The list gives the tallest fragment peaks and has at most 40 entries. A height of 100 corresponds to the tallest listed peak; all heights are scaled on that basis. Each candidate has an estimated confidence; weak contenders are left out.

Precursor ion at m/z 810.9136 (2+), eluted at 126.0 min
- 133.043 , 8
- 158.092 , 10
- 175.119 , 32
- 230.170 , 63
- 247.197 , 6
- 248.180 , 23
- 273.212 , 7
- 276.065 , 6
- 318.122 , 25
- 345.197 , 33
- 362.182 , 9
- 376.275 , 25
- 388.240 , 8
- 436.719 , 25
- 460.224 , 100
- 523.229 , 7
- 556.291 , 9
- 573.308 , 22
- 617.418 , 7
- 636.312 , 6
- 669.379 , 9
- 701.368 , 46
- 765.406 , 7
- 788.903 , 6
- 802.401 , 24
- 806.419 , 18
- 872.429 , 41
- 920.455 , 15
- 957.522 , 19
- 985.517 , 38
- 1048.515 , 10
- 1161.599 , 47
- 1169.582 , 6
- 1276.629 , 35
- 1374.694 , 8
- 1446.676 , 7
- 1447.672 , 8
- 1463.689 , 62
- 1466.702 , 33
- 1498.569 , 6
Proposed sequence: [TMT6plex]-DDLQNGLLSTC[Carbamidomethyl]R (confidence 0.99)
Precursor error: -0.8 ppm | Backbone bonds with an ion: 9 of 11 | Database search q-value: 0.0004 | Source protein: Pleckstrin homology domain-containing family A member 5 (PLEKHA5, Q9HAU0) | Precursor neutral mass: 1619.813 Da
Interpreted peaks:
- 133.043 , 8 [imm. C(cam)]
- 158.092 , 10 [y1-NH3]
- 175.119 , 32 [y1]
- 230.170 , 63 [cleaved tag]
- 247.197 , 6 [unknown]
- 248.180 , 23 [unknown]
- 273.212 , 7 [unknown]
- 276.065 , 6 [unknown]
- 318.122 , 25 [y2-NH3]
- 345.197 , 33 [b1]
- 362.182 , 9 [unknown]
- 376.275 , 25 [unknown]
- 388.240 , 8 [unknown]
- 436.719 , 25 [unknown]
- 460.224 , 100 [b2]
- 523.229 , 7 [y4]
- 556.291 , 9 [unknown]
- 573.308 , 22 [b3]
- 617.418 , 7 [unknown]
- 636.312 , 6 [y5]
- 669.379 , 9 [unknown]
- 701.368 , 46 [b4]
- 765.406 , 7 [unknown]
- 788.903 , 6 [unknown]
- 802.401 , 24 [prec-NH3++]
- 806.419 , 18 [y7]
- 872.429 , 41 [b6]
- 920.455 , 15 [y8]
- 957.522 , 19 [a7]
- 985.517 , 38 [b7]
- 1048.515 , 10 [y9]
- 1161.599 , 47 [y10]
- 1169.582 , 6 [unknown]
- 1276.629 , 35 [y11]
- 1374.694 , 8 [unknown]
- 1446.676 , 7 [unknown]
- 1447.672 , 8 [unknown]
- 1463.689 , 62 [unknown]
- 1466.702 , 33 [unknown]
- 1498.569 , 6 [unknown]

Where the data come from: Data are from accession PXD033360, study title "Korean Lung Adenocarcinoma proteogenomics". The sample was taken from Homo sapiens. Sample details: material: lung tissue; clinical group: never-smoker lung adenocarcinoma without EGFR or ALK alteration; extract: tryptic peptides, high-pH reversed-phase fraction, global proteome; fraction: 6. Peptides were generated by digestion with trypsin. MS instrument: Q Exactive | fragmentation: HCD.